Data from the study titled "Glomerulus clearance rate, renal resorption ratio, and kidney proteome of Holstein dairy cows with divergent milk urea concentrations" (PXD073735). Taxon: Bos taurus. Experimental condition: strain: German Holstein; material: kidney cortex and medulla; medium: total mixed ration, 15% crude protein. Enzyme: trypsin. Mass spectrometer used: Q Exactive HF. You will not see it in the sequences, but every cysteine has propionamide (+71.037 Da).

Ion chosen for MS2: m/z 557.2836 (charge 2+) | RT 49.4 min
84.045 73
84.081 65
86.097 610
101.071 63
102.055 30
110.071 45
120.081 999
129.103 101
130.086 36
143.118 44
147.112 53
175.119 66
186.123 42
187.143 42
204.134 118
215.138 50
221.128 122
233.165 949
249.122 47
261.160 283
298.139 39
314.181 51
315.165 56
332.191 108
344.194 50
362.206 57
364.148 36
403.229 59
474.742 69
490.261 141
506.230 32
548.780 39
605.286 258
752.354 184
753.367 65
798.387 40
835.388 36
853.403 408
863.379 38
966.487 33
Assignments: imm(Q-NH3) 84.05 | imm(K-NH3) 84.08 | imm(L/I) 86.10 | imm(Q) 101.07 | imm(F) 120.08 | y1-H2O 129.10 | y1-NH3 130.09 | y1 147.11 | y2-H2O 186.12 | int LT-CO 187.14 | y2 204.13 | int LT 215.14 | int TF-CO 221.13 | a2 233.17 | int TF 249.12 | b2 261.16 | y3-H2O 314.18 | y3-NH3 315.17 | y3 332.19 | b3-H2O 344.19 | b3 362.21 | int TFD 364.15 | y4 403.23 | y9-H2O^2+ 474.74 | y5 490.26 | y6 605.29 | y7 752.35 | y8-H2O 835.39 | y8 853.40 | y9 966.49
Sequence: FLTFDSAQGK
Reliability: secure
Molecular formula: C51H76N12O16 | Calculated monoisotopic mass: 1112.5502 Da | Error: +2.2 ppm | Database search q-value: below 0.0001 | Precursor neutral mass: 1112.553 Da